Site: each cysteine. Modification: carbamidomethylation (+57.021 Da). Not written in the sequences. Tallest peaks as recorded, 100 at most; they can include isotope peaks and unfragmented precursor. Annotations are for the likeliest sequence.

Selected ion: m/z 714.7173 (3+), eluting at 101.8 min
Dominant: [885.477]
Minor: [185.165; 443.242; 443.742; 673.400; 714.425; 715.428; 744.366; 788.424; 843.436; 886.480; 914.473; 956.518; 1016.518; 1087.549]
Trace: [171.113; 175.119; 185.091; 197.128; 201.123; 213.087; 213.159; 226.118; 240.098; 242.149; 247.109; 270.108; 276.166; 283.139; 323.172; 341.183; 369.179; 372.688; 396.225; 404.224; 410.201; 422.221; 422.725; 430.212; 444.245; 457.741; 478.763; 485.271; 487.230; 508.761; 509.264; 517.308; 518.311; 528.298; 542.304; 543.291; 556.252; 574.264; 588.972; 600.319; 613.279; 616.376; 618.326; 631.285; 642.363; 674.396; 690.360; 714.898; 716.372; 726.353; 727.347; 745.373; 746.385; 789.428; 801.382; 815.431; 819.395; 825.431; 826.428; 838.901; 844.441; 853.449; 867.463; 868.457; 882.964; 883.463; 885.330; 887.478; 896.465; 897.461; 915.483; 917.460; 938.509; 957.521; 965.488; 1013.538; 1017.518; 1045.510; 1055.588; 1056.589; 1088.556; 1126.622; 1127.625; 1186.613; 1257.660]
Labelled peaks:
- internal GL, 171.113
- y1, 175.119
- internal PD-CO, 185.091
- a2, 185.165
- internal PD, 213.087
- b2, 213.159
- internal PQ, 226.118
- internal LQ, 242.149
- internal PDG, 270.108
- y2, 276.166
- internal PQG, 283.139
- internal PDGV, 369.179
- internal LPQG, 396.225
- y3, 404.224
- y8²⁺, 443.242
- y8²⁺ iso1, 443.742
- y8²⁺ iso2, 444.245
- internal PQGFG, 487.230
- y9²⁺, 508.761
- y9²⁺ iso1, 509.264
- y4, 517.308
- y4 iso1, 518.311
- internal PQGFGS, 574.264
- y5, 616.376
- b6, 642.363
- y6, 673.400
- y7, 788.424
- y7 iso1, 789.428
- b9-H2O, 825.431
- b9-H2O iso1, 826.428
- b9, 843.436
- b9 iso1, 844.441
- y8-H2O, 867.463
- y8, 885.477
- y8 iso1, 886.480
- y8 iso2, 887.478
- b10-H2O, 938.509
- b10, 956.518
- b10 iso1, 957.521
- y19²⁺, 965.488
- y9, 1016.518
- y9 iso1, 1017.518
- b11, 1055.588
- b11 iso1, 1056.589
- y10, 1087.549
- y10 iso1, 1088.556
- b12, 1126.622
- b12 iso1, 1127.625
- y11, 1186.613
- b13, 1257.660
Top hit: VLPQGFGSGLVAMPDGVLQTR [0.99]
Modifications: none
Molecular formula: C95H156N26O28S
Monoisotopic mass: 2141.1303 Da
Share of listed intensity explained: 71%
Bond coverage: 14 of 20
From protein: UPF0098 protein YbhB (ybhB, P12994)
Residues: 75-95
Measured neutral mass: 2141.130 Da
Stretches of unproven order: V1-L2, P3-F6, G7-G9

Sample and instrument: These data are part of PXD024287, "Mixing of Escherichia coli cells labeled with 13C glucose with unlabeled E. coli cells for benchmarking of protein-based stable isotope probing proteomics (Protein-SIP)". Sample organism: Escherichia coli. SDT lysis at 95 °C, FASP tryptic digestion; 400 ng peptides on a C18 precolumn and 50 cm PepMap C18 EASY-Spray column, 140 min gradient, Q Exactive Plus, MS1 resolution 70,000. Conditions of this sample: strain: K-12; material: cell pellet; medium: M9 minimal medium with glucose. Proteolysis was carried out with trypsin. Instrument: Q Exactive Plus (fragmentation by HCD).